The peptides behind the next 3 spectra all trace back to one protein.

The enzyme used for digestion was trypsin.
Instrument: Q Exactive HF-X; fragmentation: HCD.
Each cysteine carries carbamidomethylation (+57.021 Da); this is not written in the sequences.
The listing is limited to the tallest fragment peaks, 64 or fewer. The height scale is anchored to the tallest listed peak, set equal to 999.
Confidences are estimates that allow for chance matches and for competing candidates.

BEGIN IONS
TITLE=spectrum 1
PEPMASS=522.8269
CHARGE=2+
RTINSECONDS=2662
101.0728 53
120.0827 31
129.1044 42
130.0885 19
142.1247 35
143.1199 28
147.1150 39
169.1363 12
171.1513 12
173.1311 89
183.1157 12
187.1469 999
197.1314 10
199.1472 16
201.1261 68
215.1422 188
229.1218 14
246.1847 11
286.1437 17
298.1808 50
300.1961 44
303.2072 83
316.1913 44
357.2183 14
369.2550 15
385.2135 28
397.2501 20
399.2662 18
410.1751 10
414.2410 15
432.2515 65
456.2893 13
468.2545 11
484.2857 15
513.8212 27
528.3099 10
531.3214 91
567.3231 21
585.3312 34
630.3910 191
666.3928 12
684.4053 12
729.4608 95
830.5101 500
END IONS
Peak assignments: y1-H2O = 129.1044, y1-NH3 = 130.0885, y1 = 147.1150, int(VV-CO) = 171.1513, int(TV-CO) = 173.1311, int(TV-H2O) = 183.1157, a2 = 187.1469, b2-H2O = 197.1314, int(VV) = 199.1472, int(TV) = 201.1261, b2 = 215.1422, int(VE) = 229.1218, y2 = 246.1847, int(VEG) = 286.1437, b3-H2O = 298.1808, int(TVV) = 300.1961, y3 = 303.2072, b3 = 316.1913, int(VVEG) = 385.2135, b4-H2O = 397.2501, int(TVVV) = 399.2662, y4-H2O = 414.2410, y4 = 432.2515, precursor-H2O²⁺ = 513.8212, y5 = 531.3214, y6 = 630.3910, y7 = 729.4608, y8 = 830.5101
Best candidate: TITVVVEGVK
How sure: near certain

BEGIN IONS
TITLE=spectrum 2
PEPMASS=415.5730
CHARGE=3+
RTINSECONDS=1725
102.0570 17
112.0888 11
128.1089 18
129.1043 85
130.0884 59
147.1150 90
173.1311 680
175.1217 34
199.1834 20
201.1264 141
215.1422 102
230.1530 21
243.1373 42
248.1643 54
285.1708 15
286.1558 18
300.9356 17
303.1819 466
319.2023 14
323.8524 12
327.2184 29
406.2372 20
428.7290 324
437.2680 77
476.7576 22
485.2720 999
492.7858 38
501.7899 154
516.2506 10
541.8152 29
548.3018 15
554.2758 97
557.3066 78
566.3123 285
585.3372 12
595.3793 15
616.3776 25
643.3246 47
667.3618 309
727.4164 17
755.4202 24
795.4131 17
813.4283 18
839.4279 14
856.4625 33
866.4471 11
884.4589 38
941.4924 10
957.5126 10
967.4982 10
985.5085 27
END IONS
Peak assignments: imm E = 102.0570, imm R-NH3 = 112.0888, y1-H2O = 129.1043, y1-NH3 = 130.0884, y1 = 147.1150, a2 = 215.1422, y2-H2O = 230.1530, b2 = 243.1373, y2 = 248.1643, y3 = 319.2023, y4 = 406.2372, y8²⁺ = 437.2680, y9-H2O²⁺ = 492.7858, y9²⁺ = 501.7899, int(EETR) = 516.2506, y10-H2O²⁺ = 557.3066, y10²⁺ = 566.3123, y6 = 616.3776
Best candidate: IEETRPLSATK
How sure: near certain

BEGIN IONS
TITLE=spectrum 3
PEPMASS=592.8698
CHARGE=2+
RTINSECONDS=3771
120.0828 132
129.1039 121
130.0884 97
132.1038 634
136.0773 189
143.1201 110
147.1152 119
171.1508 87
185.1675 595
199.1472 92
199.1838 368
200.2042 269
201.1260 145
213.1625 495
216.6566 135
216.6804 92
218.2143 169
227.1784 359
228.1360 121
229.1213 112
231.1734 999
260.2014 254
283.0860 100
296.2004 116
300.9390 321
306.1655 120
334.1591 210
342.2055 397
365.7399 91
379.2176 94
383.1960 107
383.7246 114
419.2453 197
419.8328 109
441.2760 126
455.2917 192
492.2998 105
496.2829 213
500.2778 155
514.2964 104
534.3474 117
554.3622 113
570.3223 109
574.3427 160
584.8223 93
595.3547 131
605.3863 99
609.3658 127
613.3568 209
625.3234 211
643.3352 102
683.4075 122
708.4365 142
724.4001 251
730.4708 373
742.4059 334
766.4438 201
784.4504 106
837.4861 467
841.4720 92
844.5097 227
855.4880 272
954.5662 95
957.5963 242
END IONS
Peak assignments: y1 = 132.1038, a2 = 185.1675, b2 = 213.1625, y2 = 231.1734, b3 = 342.2055, int(VEIV) = 441.2760, b4 = 455.2917, b5 = 554.3622, y6-H2O = 613.3568, b6 = 683.4075, b7-H2O = 766.4438, b7 = 784.4504, b8-H2O = 837.4861, b8 = 855.4880, b9 = 954.5662
Best candidate: IVEIVETAVVI
How sure: near certain

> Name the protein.
Small ribosomal subunit protein uS17 (rpsQ, A0A1D2KD04, Brochothrix thermosphacta).

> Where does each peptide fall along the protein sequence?
TITVVVEGVK (22-31), IEETRPLSATK (63-73), IVEIVETAVVI (77-87).

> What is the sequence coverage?
Covered: 32 of 87 residues = 37%.